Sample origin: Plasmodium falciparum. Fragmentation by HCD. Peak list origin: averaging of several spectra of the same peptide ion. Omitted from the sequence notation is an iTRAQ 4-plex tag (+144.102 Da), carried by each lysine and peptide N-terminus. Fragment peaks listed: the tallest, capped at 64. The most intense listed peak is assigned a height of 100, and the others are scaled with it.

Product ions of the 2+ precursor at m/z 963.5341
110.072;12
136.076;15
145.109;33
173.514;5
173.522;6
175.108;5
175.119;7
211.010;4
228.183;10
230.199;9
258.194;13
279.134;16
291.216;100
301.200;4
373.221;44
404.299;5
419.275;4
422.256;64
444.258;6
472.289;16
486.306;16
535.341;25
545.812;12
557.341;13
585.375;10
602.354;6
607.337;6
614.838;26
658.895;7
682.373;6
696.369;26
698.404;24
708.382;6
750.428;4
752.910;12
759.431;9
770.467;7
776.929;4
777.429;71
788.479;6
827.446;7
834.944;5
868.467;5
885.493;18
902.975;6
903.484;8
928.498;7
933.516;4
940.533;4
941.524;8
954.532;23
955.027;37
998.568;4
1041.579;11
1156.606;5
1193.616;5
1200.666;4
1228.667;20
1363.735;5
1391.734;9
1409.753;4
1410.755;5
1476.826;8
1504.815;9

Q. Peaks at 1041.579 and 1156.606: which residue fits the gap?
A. The observed gap, 115.027, agrees with the residue mass of aspartate (D), 115.027.

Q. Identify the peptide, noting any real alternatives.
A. LDLAGRDLTEYLMK
Probability: 99%

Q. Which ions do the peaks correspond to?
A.
Y immonium	136.076
tag ion	145.109
a1+	230.199
b1+	258.194
y1+	291.216
b2+	373.221
y2+	422.256
b3+	486.306
y3+	535.341
b4+	557.341
b10++	614.838
b11++	696.369
y4+	698.404
b12++	752.910
b6+	770.467
y12++	777.429
y5+	827.446
y13++	834.944
b7-NH3+	868.467
b7+	885.493
y6+	928.498
precursor-H2O++	954.532
precursor-NH3++	955.027
b8+	998.568
y7+	1041.579
y8+	1156.606
a10+	1200.666
b10+	1228.667
a11+	1363.735
b11+	1391.734
a12+	1476.826
b12+	1504.815

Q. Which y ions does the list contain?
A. y1, y2, y3, y4, y5, y6, y7, y8, y12 and y13.

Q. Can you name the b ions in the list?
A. b1, b2, b3, b4, b6, b7, b8, b10, b11 and b12.